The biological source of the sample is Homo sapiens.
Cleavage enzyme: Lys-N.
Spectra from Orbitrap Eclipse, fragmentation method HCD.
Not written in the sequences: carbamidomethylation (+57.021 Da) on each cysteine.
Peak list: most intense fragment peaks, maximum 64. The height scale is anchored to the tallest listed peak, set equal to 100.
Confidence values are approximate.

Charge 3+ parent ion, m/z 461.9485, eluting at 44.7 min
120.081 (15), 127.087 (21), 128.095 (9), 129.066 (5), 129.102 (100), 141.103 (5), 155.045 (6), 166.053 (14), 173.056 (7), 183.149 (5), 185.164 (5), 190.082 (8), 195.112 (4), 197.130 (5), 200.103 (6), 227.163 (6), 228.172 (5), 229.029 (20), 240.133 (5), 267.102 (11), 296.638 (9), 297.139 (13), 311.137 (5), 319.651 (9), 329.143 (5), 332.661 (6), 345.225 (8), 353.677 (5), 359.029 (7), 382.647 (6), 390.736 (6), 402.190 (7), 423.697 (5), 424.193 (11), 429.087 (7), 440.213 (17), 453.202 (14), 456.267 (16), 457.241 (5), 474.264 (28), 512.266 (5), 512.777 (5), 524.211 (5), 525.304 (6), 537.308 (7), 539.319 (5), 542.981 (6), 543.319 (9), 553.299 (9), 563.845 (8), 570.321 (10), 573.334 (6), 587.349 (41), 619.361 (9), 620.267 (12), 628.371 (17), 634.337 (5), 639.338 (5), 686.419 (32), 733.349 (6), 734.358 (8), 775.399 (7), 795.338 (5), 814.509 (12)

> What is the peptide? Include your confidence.
KEAQIKVLEGRL - very high

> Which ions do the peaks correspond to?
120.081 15 ?
127.087 21 ?
128.095 9 ?
129.066 5 ?
129.102 100 ?
141.103 5 ?
155.045 6 ?
166.053 14 ?
173.056 7 ?
183.149 5 ?
185.164 5 ?
190.082 8 ?
195.112 4 ?
197.130 5 ?
200.103 6 ?
227.163 6 ?
228.172 5 ?
229.029 20 ?
240.133 5 b2-H2O
267.102 11 ?
296.638 9 ?
297.139 13 ?
311.137 5 internal EAQ-H2O
319.651 9 ?
329.143 5 internal EAQ
332.661 6 ?
345.225 8 y3
353.677 5 ?
359.029 7 ?
382.647 6 ?
390.736 6 b7-NH3²⁺
402.190 7 ?
423.697 5 ?
424.193 11 ?
429.087 7 ?
440.213 17 b4-NH3
453.202 14 ?
456.267 16 precursor-NH3³⁺
457.241 5 b4
474.264 28 y4
512.266 5 ?
512.777 5 ?
524.211 5 ?
525.304 6 ?
537.308 7 ?
539.319 5 ?
542.981 6 ?
543.319 9 ?
553.299 9 b5-NH3
563.845 8 y10²⁺
570.321 10 b5
573.334 6 ?
587.349 41 y5
619.361 9 y11-H2O²⁺
620.267 12 ?
628.371 17 y11²⁺
634.337 5 ?
639.338 5 ?
686.419 32 y6
733.349 6 ?
734.358 8 ?
775.399 7 ?
795.338 5 ?
814.509 12 y7

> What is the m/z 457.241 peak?
You are looking at b4 at m/z 457.241, which corresponds to the first 4 residues (KEAQ), charge 1+.

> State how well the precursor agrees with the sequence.
By calculation the m/z is 461.9488, which means an error of -0.6 ppm.